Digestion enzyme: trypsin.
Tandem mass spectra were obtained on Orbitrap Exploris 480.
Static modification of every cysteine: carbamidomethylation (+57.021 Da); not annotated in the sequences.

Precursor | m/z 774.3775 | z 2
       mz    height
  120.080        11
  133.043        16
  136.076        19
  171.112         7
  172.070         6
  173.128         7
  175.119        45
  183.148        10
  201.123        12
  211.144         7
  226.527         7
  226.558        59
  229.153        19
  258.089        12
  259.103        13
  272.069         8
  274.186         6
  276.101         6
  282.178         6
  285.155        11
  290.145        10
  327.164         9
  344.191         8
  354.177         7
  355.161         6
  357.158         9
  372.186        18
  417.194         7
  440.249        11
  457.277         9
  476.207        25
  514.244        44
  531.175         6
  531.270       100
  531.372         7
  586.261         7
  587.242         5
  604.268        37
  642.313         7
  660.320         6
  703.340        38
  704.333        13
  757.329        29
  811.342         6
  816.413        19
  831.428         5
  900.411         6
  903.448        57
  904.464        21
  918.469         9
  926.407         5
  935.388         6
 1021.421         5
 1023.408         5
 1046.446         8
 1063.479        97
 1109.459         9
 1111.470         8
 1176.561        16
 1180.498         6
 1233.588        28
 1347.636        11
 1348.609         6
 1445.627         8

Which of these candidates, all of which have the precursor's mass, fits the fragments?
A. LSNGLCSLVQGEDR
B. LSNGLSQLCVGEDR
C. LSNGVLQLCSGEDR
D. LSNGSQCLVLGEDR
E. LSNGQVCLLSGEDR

A. b and y ions matched: 13 for A, 9 for B, 8 for C, 8 for D and 8 for E.

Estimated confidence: near certain, 99%
Ion assignments: 133.043 = immonium C(cam) | 171.112 = internal GL | 172.070 = internal NG | 173.128 = a2 | 175.119 = y1 | 201.123 = b2 | 259.103 = internal SNG | 285.155 = internal NGL | 290.145 = y2 | 344.191 = a4 | 354.177 = b4-H2O | 355.161 = b4-NH3 | 372.186 = b4 | 476.207 = y4 | 586.261 = y5-H2O | 587.242 = y5-NH3 | 604.268 = y5 | 703.340 = y6 | 816.413 = y7 | 903.448 = y8 | 1046.446 = y9-NH3 | 1063.479 = y9 | 1176.561 = y10 | 1233.588 = y11 | 1347.636 = y12